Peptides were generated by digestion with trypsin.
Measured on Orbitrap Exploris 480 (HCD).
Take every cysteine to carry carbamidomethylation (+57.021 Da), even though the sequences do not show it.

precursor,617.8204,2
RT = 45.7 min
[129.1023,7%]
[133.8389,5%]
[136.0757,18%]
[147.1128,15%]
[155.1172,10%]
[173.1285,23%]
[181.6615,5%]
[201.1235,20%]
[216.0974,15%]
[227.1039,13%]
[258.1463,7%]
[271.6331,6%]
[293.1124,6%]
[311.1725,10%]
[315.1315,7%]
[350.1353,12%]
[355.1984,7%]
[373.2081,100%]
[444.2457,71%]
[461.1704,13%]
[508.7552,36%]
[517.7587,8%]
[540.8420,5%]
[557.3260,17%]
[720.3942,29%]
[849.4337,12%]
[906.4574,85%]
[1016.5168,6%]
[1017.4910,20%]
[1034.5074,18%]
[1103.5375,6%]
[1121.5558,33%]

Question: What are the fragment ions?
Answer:
147.1128 y1
373.2081 y3
444.2457 y4
557.3260 y5
720.3942 y6
849.4337 y7
906.4574 y8
1034.5074 y9
517.7587 y9²⁺
1121.5558 y10
201.1235 b2
129.1023 y1-H2O
258.1463 y2-H2O
355.1984 y3-H2O
1016.5168 y9-H2O
1017.4910 y9-NH3
508.7552 y9-H2O²⁺
1103.5375 y10-H2O
311.1725 b3-H2O
173.1285 a2
216.0974 int(SQ)
227.1039 int(PE)
293.1124 int(EY)
315.1315 int(QGE)
350.1353 int(GEY)
136.0757 immonium Y

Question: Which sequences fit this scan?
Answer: LSQGEYIAPEK (confidence 99%)

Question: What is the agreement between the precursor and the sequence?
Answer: theoretical_mz=617.8193; error=+1.7 ppm.

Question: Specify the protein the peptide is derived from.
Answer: Long-chain-fatty-acid--CoA ligase (RvY_04290-1, A0A1D1UXZ7, Ramazzottius varieornatus), residues 544 to 554; number of other genes with the same peptide: 4.

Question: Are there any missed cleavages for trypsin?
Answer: None were missed.